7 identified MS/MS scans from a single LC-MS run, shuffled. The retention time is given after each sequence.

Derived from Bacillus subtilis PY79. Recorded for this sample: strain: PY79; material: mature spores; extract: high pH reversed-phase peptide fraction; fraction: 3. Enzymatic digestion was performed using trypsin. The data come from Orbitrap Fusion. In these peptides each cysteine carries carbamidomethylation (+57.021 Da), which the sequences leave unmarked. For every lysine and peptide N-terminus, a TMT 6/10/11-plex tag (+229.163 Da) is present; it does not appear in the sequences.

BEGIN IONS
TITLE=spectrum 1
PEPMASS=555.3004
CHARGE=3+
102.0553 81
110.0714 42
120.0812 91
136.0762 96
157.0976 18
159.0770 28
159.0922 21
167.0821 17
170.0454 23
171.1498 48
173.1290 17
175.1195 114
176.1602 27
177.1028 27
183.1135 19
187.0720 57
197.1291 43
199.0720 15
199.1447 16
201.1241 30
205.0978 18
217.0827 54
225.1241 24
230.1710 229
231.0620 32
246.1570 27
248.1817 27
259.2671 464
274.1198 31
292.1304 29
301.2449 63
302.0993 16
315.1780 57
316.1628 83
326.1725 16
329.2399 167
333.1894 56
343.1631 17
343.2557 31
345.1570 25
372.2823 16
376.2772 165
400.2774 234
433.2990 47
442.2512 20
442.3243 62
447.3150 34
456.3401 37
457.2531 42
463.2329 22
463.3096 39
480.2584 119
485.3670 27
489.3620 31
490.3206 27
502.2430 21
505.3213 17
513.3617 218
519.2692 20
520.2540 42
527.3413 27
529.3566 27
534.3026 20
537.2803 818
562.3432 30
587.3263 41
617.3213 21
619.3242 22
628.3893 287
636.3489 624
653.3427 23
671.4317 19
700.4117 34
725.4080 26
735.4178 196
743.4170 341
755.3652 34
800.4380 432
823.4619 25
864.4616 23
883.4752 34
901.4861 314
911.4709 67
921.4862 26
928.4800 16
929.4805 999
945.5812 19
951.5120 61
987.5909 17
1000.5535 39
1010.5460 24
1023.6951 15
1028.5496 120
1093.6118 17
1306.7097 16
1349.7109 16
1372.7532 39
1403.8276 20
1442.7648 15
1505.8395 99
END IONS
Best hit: VALDDGEVVGFSAR
Probability: 99%
Not ruled out: none close
Marked peaks:
175.1195  y1
246.1570  y2
333.1894  y3
480.2584  y4
537.2803  y5
636.3489  y6
735.4178  y7
864.4616  y8
921.4862  y9
329.2399  b1
400.2774  b2
513.3617  b3
628.3893  b4
743.4170  b5
800.4380  b6
929.4805  b7
1028.5496  b8
315.1780  y3-H2O
316.1628  y3-NH3
463.2329  y4-NH3
519.2692  y5-H2O
520.2540  y5-NH3
619.3242  y6-NH3
725.4080  b5-H2O
911.4709  b7-H2O
1010.5460  b8-H2O
301.2449  a1
372.2823  a2
485.3670  a3
901.4861  a7
1000.5535  a8
157.0976  internal-VG
159.0770  internal-SA
171.1498  internal-VV-CO
177.1028  internal-GF-CO
187.0720  internal-GE
199.1447  internal-VV
205.0978  internal-GF
231.0620  internal-DD
274.1198  internal-GFS-H2O
292.1304  internal-GFS
302.0993  internal-DGE
102.0553  imm(E)
120.0812  imm(F)
230.1710  tag ion
Retention time: 69.0 min

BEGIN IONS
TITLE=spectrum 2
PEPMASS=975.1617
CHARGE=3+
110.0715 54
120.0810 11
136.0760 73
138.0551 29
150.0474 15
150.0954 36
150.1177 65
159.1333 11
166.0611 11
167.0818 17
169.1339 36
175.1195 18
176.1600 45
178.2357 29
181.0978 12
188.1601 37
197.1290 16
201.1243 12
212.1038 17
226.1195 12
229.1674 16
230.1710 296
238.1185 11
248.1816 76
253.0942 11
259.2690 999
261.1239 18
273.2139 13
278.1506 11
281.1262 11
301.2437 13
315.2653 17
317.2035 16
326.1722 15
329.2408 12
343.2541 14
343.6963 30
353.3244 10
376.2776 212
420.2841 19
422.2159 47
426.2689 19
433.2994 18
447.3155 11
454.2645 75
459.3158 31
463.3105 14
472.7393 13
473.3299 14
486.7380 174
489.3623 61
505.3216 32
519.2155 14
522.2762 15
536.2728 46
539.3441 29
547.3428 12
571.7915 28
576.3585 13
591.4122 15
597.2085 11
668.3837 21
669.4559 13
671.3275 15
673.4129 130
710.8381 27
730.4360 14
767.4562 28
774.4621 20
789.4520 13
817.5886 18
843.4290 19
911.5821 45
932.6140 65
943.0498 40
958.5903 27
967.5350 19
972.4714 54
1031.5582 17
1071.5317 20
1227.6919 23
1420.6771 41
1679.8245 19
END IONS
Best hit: SHPYEEVAYDIYPVEQTPAEK
Probability: 99%
Not ruled out: none close
Marked peaks:
376.2776  y1
505.3216  y2
576.3585  y3
673.4129  y4
774.4621  y5
1031.5582  y7
1227.6919  y9
317.2035  b1
454.2645  b2
843.4290  b5
422.2159  b5++
972.4714  b6
486.7380  b6++
1071.5317  b7
536.2728  b7++
571.7915  b8++
1420.6771  b10
710.8381  b10++
426.2689  a2
326.1722  internal-PVE
519.2155  internal-PYEE
110.0715  imm(H)
136.0760  imm(Y)
230.1710  tag ion
Retention time: 74.9 min

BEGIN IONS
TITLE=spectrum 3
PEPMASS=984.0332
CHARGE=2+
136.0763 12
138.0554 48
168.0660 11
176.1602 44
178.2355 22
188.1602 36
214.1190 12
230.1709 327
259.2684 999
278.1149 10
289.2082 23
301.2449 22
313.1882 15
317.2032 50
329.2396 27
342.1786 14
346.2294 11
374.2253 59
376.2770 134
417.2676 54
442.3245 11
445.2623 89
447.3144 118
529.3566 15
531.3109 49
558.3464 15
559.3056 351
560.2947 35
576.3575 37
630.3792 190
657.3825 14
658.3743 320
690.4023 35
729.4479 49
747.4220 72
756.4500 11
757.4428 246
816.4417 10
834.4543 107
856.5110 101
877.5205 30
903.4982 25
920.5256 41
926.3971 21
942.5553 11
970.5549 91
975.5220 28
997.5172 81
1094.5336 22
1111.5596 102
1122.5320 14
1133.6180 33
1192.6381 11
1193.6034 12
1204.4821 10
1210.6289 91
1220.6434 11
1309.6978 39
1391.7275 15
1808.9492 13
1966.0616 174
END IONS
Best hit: SGANVVVNYSGNEAK
Probability: 99%
Not ruled out: none close
Marked peaks:
376.2770  y1
447.3144  y2
576.3575  y3
690.4023  y4
747.4220  y5
834.4543  y6
997.5172  y7
1111.5596  y8
1210.6289  y9
1309.6978  y10
317.2032  b1
374.2253  b2
445.2623  b3
559.3056  b4
658.3743  b5
757.4428  b6
856.5110  b7
970.5549  b8
1133.6180  b9
1220.6434  b10
1391.7275  b12
558.3464  y3-H2O
816.4417  y6-H2O
1094.5336  y8-NH3
1193.6034  y9-NH3
289.2082  a1
346.2294  a2
417.2676  a3
531.3109  a4
630.3792  a5
729.4479  a6
942.5553  a8
975.5220  p-NH3++
214.1190  internal-NV
278.1149  internal-NY
313.1882  internal-NVV
342.1786  internal-GANV
136.0763  imm(Y)
230.1709  tag ion
Retention time: 42.7 min

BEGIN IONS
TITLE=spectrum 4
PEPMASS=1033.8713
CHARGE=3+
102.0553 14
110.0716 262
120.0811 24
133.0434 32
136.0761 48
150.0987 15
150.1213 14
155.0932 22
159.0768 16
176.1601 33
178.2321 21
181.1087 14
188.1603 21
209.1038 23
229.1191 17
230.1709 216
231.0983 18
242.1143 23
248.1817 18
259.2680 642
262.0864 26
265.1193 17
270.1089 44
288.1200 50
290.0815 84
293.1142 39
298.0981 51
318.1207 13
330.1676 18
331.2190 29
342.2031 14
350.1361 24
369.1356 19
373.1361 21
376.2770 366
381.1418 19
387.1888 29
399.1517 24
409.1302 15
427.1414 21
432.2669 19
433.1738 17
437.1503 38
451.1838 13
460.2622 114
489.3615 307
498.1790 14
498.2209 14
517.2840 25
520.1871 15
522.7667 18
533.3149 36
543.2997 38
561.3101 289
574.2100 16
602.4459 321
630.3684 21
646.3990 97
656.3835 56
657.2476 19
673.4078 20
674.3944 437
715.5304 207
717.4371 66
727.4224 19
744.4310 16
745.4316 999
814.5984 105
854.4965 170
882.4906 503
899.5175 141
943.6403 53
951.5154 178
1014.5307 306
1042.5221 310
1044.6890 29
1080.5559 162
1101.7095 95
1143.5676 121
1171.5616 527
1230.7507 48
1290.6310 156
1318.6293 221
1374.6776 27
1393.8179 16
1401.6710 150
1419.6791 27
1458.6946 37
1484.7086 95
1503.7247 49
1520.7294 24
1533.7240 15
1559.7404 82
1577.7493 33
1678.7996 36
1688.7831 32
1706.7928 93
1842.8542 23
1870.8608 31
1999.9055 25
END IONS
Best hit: TETIAHCEFTTGEYEGTEVILLK
Probability: 99%
Not ruled out: none close
Marked peaks:
376.2770  y1
489.3615  y2
602.4459  y3
715.5304  y4
814.5984  y5
943.6403  y6
1044.6890  y7
1101.7095  y8
1230.7507  y9
1393.8179  y10
331.2190  b1
460.2622  b2
561.3101  b3
674.3944  b4
745.4316  b5
882.4906  b6
1042.5221  b7
1171.5616  b8
1318.6293  b9
1419.6791  b10
1520.7294  b11
1577.7493  b12
1706.7928  b13
543.2997  b3-H2O
656.3835  b4-H2O
727.4224  b5-H2O
1401.6710  b10-H2O
1559.7404  b12-H2O
1688.7831  b13-H2O
432.2669  a2
533.3149  a3
646.3990  a4
717.4371  a5
854.4965  a6
1014.5307  a7
1143.5676  a8
1290.6310  a9
1678.7996  a13
159.0768  internal-TG
181.1087  internal-AH-CO
209.1038  internal-AH
229.1191  internal-EV
231.0983  internal-ET
262.0864  internal-CE-CO
265.1193  internal-EY-CO
270.1089  internal-TGE-H2O
288.1200  internal-TGE
290.0815  internal-CE
293.1142  internal-EY
298.0981  internal-HC
330.1676  internal-TEV
342.2031  internal-EVI
350.1361  internal-GEY
369.1356  internal-AHC
387.1888  internal-GTEV
409.1302  internal-HCE-H2O
427.1414  internal-HCE
437.1503  internal-CEF
451.1838  internal-TGEY
498.1790  internal-AHCE
574.2100  internal-HCEF
102.0553  imm(E)
110.0716  imm(H)
120.0811  imm(F)
133.0434  imm(C(cam))
136.0761  imm(Y)
230.1709  tag ion
Retention time: 88.9 min

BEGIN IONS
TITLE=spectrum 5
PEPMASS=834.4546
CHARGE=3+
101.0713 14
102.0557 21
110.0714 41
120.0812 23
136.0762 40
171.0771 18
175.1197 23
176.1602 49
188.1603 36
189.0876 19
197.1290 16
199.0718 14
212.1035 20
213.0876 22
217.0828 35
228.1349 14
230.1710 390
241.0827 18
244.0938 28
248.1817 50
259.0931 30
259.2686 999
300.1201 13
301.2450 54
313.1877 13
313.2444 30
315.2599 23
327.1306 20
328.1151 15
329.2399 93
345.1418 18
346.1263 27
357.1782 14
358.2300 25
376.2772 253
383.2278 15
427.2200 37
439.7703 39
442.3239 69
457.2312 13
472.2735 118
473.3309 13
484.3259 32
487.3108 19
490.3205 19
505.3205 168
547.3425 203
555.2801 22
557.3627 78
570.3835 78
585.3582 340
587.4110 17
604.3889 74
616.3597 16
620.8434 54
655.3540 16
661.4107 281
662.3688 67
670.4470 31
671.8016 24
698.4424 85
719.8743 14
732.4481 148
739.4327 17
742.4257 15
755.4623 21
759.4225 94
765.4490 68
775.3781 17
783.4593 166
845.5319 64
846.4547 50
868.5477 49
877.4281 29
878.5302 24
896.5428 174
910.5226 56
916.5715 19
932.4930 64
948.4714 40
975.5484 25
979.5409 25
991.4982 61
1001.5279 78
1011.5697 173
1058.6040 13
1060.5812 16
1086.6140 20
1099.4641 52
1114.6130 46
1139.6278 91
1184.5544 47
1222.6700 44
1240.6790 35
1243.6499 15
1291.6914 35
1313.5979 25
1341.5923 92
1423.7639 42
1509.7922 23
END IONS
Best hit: QNLPTIDQTSEEALAGVEK
Probability: 99%
Not ruled out: none close
Marked peaks:
376.2772  y1
505.3205  y2
604.3889  y3
661.4107  y4
732.4481  y5
845.5319  y6
916.5715  y7
358.2300  b1
472.2735  b2
585.3582  b3
783.4593  b5
896.5428  b6
1011.5697  b7
1139.6278  b8
1240.6790  b9
487.3108  y2-H2O
765.4490  b5-H2O
878.5302  b6-H2O
1222.6700  b9-H2O
557.3627  a3
755.4623  a5
868.5477  a6
228.1349  internal-AGV
313.1877  internal-ALAG
327.1306  internal-DQT-H2O
328.1151  internal-SEE-H2O
345.1418  internal-DQT
346.1263  internal-SEE
357.1782  internal-IDQ
427.2200  internal-PTID
555.2801  internal-PTIDQ
101.0713  imm(Q)
102.0557  imm(E)
230.1710  tag ion
Retention time: 80.2 min

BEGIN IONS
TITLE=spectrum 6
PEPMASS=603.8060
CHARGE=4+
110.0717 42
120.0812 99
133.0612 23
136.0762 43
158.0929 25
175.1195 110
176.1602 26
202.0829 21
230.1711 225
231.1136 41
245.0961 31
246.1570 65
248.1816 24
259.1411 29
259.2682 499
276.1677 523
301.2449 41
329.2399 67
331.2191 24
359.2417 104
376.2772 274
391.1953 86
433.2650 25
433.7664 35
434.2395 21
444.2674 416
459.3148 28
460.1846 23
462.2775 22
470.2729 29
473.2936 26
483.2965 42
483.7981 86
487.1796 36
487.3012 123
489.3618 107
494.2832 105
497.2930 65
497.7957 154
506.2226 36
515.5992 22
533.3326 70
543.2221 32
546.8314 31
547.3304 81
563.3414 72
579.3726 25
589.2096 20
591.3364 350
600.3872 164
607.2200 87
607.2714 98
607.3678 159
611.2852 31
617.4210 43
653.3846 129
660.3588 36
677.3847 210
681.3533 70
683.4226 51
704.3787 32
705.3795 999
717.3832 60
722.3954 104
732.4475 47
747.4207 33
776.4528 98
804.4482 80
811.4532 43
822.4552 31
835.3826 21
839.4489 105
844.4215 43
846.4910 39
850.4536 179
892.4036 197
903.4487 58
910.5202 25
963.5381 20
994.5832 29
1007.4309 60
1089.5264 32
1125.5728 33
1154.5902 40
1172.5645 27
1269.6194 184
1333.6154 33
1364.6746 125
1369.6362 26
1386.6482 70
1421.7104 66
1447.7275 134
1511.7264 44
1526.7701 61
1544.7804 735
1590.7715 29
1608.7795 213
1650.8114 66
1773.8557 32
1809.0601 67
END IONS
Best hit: VDFNVPM[Oxidation]KDGEVTDDTR
Probability: 99%
Not ruled out: none close
Marked peaks:
175.1195  y1
276.1677  y2
391.1953  y3
506.2226  y4
607.2714  y5
835.3826  y7
892.4036  y8
1007.4309  y9
1511.7264  y11
1608.7795  y12
329.2399  b1
444.2674  b2
591.3364  b3
705.3795  b4
804.4482  b5
158.0929  y1-NH3
259.1411  y2-NH3
1447.7275  y11-CH4SO
1544.7804  y12-CH4SO
1590.7715  y12-H2O
301.2449  a1
563.3414  a3
677.3847  a4
776.4528  a5
717.3832  internal-PM[Oxidation]KD
903.4487  internal-PM[Oxidation]KDGE
120.0812  imm(F)
230.1711  tag ion
Retention time: 58.8 min

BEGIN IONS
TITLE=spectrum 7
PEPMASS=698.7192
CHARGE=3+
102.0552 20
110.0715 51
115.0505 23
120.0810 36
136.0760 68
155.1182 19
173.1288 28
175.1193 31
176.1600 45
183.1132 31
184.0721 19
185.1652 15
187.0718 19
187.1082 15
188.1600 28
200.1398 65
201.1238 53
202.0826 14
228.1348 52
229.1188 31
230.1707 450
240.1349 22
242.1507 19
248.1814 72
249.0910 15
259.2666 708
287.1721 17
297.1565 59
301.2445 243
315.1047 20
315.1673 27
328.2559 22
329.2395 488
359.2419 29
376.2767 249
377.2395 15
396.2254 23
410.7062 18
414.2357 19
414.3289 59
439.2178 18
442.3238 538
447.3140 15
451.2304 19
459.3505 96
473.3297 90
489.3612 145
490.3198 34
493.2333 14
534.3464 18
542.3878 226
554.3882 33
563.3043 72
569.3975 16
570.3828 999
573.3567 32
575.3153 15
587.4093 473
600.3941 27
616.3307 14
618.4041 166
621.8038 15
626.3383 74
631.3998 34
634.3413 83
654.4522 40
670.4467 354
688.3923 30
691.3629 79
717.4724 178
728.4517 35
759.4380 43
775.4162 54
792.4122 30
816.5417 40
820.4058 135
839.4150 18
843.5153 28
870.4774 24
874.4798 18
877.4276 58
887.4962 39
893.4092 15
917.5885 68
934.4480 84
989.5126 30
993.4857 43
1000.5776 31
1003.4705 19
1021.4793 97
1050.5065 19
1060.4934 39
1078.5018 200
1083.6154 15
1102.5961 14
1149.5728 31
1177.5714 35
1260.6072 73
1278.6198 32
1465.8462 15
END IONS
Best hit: FGEAGEGGSGVTVVELK
Probability: 99%
Not ruled out: none close
Marked peaks:
376.2767  y1
489.3612  y2
618.4041  y3
717.4724  y4
359.2419  y4++
816.5417  y5
917.5885  y6
377.2395  b1
563.3043  b3
634.3413  b4
691.3629  b5
820.4058  b6
877.4276  b7
934.4480  b8
1021.4793  b9
1078.5018  b10
1177.5714  b11
1278.6198  b12
600.3941  y3-H2O
616.3307  b4-H2O
1003.4705  b9-H2O
1060.4934  b10-H2O
1260.6072  b12-H2O
792.4122  a6
993.4857  a9
1050.5065  a10
1149.5728  a11
184.0721  internal-GGS-H2O
202.0826  internal-GGS
102.0552  imm(E)
120.0810  imm(F)
230.1707  tag ion
Retention time: 79.6 min